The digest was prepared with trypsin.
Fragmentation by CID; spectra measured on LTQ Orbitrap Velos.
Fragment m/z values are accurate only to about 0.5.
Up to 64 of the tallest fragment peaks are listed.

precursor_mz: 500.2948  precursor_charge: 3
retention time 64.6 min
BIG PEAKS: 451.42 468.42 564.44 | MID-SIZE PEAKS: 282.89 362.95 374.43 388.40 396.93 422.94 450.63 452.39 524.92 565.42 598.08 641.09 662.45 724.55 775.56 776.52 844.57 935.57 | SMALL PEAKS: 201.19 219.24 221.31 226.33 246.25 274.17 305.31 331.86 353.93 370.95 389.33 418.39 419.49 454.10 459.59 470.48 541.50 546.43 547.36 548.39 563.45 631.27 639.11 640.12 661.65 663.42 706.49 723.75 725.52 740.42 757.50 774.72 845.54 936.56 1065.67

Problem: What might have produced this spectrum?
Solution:
- [+304.2054]-LEDIC[+57.0215]LK[+304.2054] | 99%

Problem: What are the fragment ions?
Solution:
| m/z | ion |
|---|---|
| 451.42 | y1 |
| 564.44 | y2 |
| 468.42 | b5++ |
| 775.56 | b4 |
| 662.45 | b3 |
| 362.95 | y3++ |
| 388.40 | b4++ |
| 724.55 | y3 |
| 935.57 | b5 |
| 524.92 | b6++ |
| 282.89 | y2++ |
| 452.39 | y1 M+1 |
| 565.42 | y2 M+1 |
| 776.52 | b4 M+1 |
| 936.56 | b5 M+1 |
| 663.42 | b3 M+1 |
| 418.39 | b1 |
| 725.52 | y3 M+1 |

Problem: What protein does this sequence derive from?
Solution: Calmodulin-regulated spectrin-associated protein 2 (Camsap2, D4AEC2, Rattus norvegicus), residues 272 to 278.

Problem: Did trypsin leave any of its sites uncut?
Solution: Zero missed sites.

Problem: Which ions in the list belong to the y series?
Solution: y1, y2 and y3.